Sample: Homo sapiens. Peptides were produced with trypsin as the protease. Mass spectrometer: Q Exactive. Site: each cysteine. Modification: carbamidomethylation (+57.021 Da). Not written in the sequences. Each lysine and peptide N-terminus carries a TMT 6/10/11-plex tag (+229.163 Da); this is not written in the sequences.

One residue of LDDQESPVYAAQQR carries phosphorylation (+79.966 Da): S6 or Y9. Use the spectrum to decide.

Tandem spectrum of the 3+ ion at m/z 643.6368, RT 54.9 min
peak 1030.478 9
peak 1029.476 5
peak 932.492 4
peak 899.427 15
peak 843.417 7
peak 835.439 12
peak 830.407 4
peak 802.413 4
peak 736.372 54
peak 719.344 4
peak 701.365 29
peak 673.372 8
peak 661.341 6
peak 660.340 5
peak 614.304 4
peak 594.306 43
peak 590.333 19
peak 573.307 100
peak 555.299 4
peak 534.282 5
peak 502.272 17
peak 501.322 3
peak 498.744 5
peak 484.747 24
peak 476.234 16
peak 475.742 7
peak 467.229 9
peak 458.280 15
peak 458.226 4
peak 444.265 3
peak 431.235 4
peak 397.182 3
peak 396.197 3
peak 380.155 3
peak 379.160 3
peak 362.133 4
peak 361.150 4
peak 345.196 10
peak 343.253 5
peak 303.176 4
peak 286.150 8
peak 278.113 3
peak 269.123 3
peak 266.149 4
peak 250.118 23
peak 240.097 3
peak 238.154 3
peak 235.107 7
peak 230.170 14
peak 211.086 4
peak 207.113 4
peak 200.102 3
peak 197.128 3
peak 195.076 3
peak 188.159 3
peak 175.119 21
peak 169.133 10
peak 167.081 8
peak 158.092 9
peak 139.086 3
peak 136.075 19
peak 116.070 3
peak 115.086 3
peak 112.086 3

With the modification on S6 there is a fit to y6 at 736.372, y7 at 835.439 and y8 at 932.492; with it on Y9 there is not. Modification site S6, peptide LDDQES(ph)PVYAAQQR.

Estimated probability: 99%
Assignments: 175.119 -> y1, 303.176 -> y2, 431.235 -> y3, 502.272 -> y4, 736.372 -> y6, 835.439 -> y7, 932.492 -> y8, 343.253 -> b1, 458.280 -> b2, 573.307 -> b3, 701.365 -> b4, 830.407 -> b5, 158.092 -> y1-NH3, 286.150 -> y2-NH3, 719.344 -> y6-NH3, 555.299 -> b3-H2O, 899.427 -> b6-H3PO4, 673.372 -> a4, 802.413 -> a5, 169.133 -> PV-CO internal, 197.128 -> PV internal, 200.102 -> AQ internal, 207.113 -> YA-CO internal, 235.107 -> YA internal, 112.086 -> imm. R-NH3, 136.075 -> imm. Y, 230.170 -> intact tag